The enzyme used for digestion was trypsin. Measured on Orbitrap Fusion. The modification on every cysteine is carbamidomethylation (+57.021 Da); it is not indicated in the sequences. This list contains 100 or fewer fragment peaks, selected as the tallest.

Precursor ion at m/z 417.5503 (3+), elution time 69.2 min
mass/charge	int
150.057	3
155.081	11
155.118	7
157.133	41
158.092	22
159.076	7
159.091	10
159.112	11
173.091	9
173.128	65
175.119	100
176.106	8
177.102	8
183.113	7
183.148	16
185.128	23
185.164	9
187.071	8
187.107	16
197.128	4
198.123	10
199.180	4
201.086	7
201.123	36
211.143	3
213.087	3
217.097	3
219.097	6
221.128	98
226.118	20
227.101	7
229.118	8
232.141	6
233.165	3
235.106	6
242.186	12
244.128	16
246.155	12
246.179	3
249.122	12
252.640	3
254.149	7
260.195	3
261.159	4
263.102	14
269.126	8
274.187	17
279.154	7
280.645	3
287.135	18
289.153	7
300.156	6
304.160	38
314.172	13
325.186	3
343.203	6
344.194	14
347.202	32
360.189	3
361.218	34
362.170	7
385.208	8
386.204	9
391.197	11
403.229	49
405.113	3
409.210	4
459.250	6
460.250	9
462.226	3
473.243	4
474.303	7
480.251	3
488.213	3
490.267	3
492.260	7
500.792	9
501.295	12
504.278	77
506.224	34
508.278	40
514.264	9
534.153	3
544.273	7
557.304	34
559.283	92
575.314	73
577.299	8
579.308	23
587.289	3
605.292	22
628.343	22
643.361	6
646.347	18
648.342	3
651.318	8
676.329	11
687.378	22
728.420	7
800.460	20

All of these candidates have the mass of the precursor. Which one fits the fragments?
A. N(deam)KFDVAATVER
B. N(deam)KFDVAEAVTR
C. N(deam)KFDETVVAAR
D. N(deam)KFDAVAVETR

Chosen: A (N(deam)KFDVAATVER). b and y ion matches: 12 for A, 8 for B, 5 for C and 8 for D.

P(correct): 95%
Peaks accounted for:
- y1-NH3+, 158.09
- y1+, 175.12
- b2-H2O+, 226.12
- b2-NH3+, 227.10
- b2+, 244.13
- y4++, 252.64
- y5-H2O++, 279.15
- y2-NH3+, 287.14
- y2+, 304.16
- FDV internal, 362.17
- y3-NH3+, 386.20
- b3+, 391.20
- y3+, 403.23
- b4-H2O+, 488.21
- KFDV internal, 490.27
- y4+, 504.28
- b4+, 506.22
- y5-H2O+, 557.30
- y5+, 575.31
- a5+, 577.30
- b5+, 605.29
- y6-H2O+, 628.34
- y6+, 646.35
- b6+, 676.33